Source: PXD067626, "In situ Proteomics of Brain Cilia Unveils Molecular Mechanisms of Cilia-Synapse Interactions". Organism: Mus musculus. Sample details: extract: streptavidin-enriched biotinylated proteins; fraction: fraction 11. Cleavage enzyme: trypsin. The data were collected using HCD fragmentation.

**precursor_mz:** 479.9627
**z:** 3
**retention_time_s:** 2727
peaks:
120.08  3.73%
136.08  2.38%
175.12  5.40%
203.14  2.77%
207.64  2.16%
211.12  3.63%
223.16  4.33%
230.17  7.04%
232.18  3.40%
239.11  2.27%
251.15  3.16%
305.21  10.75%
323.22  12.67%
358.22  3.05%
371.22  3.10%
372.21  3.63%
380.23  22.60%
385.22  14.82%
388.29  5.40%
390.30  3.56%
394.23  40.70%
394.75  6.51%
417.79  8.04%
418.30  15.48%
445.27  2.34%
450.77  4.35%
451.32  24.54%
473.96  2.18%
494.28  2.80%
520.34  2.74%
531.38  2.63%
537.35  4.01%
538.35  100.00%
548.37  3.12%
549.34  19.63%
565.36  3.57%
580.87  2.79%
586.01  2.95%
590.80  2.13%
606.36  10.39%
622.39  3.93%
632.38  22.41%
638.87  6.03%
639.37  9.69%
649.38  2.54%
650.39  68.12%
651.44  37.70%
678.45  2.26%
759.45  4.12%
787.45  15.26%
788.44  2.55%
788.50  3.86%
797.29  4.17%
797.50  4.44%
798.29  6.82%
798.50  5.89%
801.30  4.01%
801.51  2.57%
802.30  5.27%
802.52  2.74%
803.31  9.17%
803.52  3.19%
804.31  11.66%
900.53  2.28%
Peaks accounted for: 451.32 [y1 +K(tmtpro)], 538.35 [y2 +S], 651.44 [y3 +I], 788.50 [y4 +H], 394.75 [y4 2+], 445.27 [y5 2+ +T], 418.30 [b1 +(tmtpro)-L], 549.34 [b2 +M], 650.39 [b3 +T], 787.45 [b4 +H], 394.23 [b4 2+], 900.53 [b5 +I], 450.77 [b5 2+], 494.28 [b6 2+ +S], 520.34 [y2-H2O], 632.38 [b3-H2O], 385.22 [b4-H2O 2+], 390.30 [a1], 622.39 [a3], 759.45 [a4], 473.96 [p-H2O 3+], 211.12 [int TH-CO], 223.16 [int HI-CO], 239.11 [int TH], 251.15 [int HI], 305.21 [whole tag]
Proposed sequence: (tmtpro)-LMTHISK(tmtpro) (very high)
Formula: C52[13C]14H114N12[15N]4O16S
Theoretical neutral mass: 1436.8671 Da
Explained intensity: 68%
Source protein: V-type proton ATPase subunit H (Atp6v1h, Q8BVE3)
Location: 80-86
Protein's organism: Mus musculus
Residues whose order the peaks leave open: none